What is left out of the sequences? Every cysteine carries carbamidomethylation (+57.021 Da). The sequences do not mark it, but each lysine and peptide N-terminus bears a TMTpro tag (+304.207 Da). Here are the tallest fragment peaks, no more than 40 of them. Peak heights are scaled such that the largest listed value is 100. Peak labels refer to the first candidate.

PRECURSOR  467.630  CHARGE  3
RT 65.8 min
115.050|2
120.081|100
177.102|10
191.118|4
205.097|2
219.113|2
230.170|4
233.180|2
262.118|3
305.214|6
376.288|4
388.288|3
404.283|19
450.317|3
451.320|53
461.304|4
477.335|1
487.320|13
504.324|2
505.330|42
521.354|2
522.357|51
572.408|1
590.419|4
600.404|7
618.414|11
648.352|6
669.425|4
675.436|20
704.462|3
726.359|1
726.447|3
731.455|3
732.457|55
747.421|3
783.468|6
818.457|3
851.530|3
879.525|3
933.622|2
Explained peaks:
y1 +K 451.320
y2 +A 522.357
y3 +F 669.425
y4 +G 726.447
y5 +G 783.468
b1 +V 404.283
b2 +T 505.330
b3 +I 618.414
b4 +G 675.436
b5 +G 732.457
b6 +F 879.525
b2-H2O 487.320
b3-H2O 600.404
a1 376.288
a2 477.335
a3 590.419
a5 704.462
a6 851.530
internal GG 115.050
internal GF-CO 177.102
internal FA-CO 191.118
internal GF 205.097
internal FA 219.113
internal GGF 262.118
imm(F) 120.081
whole tag 305.214
Shortlist:
- VTIGGFAK 99%
Modified residues: only the fixed ones
Formula: C53[13C]14H111N11[15N]4O16
Monoisotopic mass: 1399.8684 Da
Matched intensity: 92%
Bonds covered: 7 of 7
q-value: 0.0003
Source protein: Tripartite motif-containing protein 46 (Trim46, A0A0G2JXN2)
Stretches of unproven order: none

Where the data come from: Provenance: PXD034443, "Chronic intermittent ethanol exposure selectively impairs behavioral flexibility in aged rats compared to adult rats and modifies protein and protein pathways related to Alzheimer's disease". Sample from Rattus norvegicus. Sample details: material: hippocampus; time: young adult (8 weeks old at start); tmt mix: ethanol gavage and water gavage rats; fraction: 19. Protein cleavage by trypsin. Spectrometer: Q Exactive HF.